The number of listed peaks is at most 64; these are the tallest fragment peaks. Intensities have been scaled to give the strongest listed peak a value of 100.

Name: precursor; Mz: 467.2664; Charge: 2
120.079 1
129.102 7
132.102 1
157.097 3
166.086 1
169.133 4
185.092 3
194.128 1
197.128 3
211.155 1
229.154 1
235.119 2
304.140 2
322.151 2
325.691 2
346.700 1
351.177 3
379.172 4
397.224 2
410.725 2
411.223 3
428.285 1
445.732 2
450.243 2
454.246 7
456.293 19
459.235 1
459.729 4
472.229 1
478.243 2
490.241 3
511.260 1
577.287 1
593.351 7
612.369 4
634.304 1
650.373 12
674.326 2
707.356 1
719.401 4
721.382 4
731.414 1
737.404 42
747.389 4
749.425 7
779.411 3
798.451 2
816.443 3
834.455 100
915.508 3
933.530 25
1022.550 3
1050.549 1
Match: VPSGHPRAL, probability 99%
Chemical formula: C41H68N14O11
Monoisotopic mass: 932.5192 Da
Cleavages seen: 6 of 8
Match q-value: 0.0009
Source protein: Zinc finger protein 831 (ZNF831, Q5JPB2)
Residues: 553-561
Taxon: Homo sapiens
Neutral mass: 932.518 Da
Marked peaks: y1 (132.102); PS-CO internal (157.097); a2 (169.133); PS internal (185.092); b2 (197.128); HP internal (235.119); y6^2 (325.691); PSGH internal (379.172); a5 (450.243); y4 (456.293); b5 (478.243); y5 (593.351); y6 (650.373); y7-H2O (719.401); y7 (737.404); y8-H2O (816.443); y8 (834.455); prec (933.530)

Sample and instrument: The origin of the sample is Homo sapiens. Conditions of this sample: strain: C1R.B*07:02; material: B-lymphoblastoid cells; genotype: transfected with HLA-B*07:02; treatment: uninfected; extract: HLA class I peptides immunopurified with W6/32 antibody; fraction: pool 8. The peptides were analyzed without enzymatic digestion. Spectrometer: Q Exactive.